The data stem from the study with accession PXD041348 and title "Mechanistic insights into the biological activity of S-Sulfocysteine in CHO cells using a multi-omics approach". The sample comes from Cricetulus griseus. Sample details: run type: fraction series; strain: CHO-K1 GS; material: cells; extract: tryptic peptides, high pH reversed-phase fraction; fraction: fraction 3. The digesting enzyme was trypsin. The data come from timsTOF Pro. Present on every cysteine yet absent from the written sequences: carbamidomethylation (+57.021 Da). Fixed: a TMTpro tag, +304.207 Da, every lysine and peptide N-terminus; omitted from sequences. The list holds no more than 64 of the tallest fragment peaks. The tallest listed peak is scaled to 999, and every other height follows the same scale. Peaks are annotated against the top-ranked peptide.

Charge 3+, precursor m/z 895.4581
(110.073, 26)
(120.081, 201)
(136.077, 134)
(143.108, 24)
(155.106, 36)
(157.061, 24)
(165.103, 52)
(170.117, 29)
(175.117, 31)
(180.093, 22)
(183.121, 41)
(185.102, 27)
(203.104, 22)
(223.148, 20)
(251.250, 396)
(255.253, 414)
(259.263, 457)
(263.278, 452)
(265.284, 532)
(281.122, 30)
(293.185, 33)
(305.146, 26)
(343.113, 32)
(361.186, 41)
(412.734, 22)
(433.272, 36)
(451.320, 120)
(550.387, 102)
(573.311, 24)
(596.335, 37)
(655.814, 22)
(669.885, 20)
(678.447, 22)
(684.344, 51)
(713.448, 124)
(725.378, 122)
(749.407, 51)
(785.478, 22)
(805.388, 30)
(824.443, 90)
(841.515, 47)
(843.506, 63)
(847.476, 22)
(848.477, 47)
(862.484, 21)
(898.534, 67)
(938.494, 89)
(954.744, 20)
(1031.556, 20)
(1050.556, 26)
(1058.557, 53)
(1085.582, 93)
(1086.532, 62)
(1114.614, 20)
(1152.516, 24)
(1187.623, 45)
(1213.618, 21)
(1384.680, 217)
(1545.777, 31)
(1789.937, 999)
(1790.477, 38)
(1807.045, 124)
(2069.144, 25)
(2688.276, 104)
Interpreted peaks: 1384.68 b9+; 120.08 F immonium; 136.08 Y immonium; 713.45 y3+; 725.38 b3+; 451.32 y1+; 550.39 y2+; 824.44 b4+; 938.49 b5+; 898.53 y6+; 1058.56 y7+; 841.52 y5+; 1187.62 y8+; 361.19 VNF internal; 596.34 b2+; 433.27 b1+; 1213.62 b7+
Peptide matches:
* QYEVNFQNGIECGGAYVK, high
Modified residues: only the fixed ones
Monoisotopic mass: 2683.3561 Da
Error: -1.4 ppm
Cleavages seen: 14 of 17
Neutral mass: 2683.352 Da
Residues whose order the peaks leave open: F6-Q7, N8-G9, G14-A15